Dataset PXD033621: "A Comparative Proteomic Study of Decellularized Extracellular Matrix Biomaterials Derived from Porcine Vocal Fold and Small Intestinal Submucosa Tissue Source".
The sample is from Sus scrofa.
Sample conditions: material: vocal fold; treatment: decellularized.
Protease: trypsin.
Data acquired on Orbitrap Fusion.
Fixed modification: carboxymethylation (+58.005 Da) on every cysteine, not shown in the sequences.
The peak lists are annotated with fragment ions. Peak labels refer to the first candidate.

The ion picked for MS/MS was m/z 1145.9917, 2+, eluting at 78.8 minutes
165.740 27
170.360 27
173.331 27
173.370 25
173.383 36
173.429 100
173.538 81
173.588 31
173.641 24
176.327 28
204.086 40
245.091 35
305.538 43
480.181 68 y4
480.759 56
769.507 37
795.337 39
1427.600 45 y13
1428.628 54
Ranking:
1) TGGAYGEDLGADYNLSQVCDGK - toss-up
Precursor neutral mass: 2289.969 Da